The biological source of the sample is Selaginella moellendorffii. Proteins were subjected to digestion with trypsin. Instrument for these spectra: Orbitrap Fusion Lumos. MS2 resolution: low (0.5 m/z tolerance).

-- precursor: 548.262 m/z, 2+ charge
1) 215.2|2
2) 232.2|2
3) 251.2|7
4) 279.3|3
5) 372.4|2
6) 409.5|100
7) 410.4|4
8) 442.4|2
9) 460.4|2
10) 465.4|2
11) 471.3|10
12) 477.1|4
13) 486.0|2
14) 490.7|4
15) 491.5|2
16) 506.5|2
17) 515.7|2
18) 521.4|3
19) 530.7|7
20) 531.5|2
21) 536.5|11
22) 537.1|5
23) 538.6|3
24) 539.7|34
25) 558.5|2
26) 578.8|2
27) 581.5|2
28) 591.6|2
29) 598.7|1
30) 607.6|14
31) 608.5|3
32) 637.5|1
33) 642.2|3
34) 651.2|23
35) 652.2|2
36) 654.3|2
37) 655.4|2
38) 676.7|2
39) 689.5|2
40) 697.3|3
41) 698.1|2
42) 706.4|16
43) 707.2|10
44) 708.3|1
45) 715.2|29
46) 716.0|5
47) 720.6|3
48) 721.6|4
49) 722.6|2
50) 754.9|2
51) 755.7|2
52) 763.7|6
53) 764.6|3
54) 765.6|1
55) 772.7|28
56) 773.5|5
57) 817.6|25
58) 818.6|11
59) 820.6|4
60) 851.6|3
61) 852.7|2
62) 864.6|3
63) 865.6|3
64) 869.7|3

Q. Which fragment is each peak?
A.
* 251.2 = a2
* 279.3 = b2
* 409.5 = y7++
* 460.4 = y4
* 471.3 = b4-H2O
* 539.7 = parent-H2O++
* 607.6 = y5
* 720.6 = y6
* 817.6 = y7
* 818.6 = y7 isotope
* 864.6 = b7

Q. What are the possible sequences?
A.
1) DYPLM(ox)EVGR (0.99)

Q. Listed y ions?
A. y4, y5, y6 and y7.

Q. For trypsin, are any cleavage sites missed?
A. No missed sites.

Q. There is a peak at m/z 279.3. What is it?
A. Assignment for m/z 279.3: b2, i.e. the first 2 residues (DY), charge 1+.

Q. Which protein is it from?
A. catalase (SELMODRAFT_106736, D8S1Z6), residues 309 to 317 (shared; other genes: 1).